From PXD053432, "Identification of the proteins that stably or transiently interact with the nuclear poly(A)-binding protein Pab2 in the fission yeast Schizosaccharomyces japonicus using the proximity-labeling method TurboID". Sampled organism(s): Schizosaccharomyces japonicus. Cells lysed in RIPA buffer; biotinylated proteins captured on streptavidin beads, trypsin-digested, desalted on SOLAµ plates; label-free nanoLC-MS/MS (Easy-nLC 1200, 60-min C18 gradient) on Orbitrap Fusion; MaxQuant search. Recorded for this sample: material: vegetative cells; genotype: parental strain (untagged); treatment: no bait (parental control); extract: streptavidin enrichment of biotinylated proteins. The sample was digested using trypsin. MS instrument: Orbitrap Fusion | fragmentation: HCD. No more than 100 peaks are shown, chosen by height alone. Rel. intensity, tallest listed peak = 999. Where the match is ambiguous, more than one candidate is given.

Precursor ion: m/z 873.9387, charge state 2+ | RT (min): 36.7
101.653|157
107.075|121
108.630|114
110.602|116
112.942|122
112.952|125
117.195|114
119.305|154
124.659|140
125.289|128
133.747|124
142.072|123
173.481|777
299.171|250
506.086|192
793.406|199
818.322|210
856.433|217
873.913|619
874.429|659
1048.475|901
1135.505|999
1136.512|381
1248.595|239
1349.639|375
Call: INAVTISPDGSLC(cam)ASGGK
Confidence: high, 90%
Mods: carbamidomethylation on C13 | Molecular formula: C72H123N21O27S | Calculated monoisotopic mass: 1745.8618 Da | Intensity explained: 42% | Bond coverage: 5 of 17 | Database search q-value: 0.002 | Protein: RACK1 Cpc2 (cpc2, B6K8C2) | Location: 195-212 | Peptide ends: one end was not made by the enzyme
Peak identities: 299.171 [b3]; 1048.475 [y11]; 1135.505 [y12]; 1136.512 [y12 13C]; 1248.595 [y13]; 1349.639 [y14]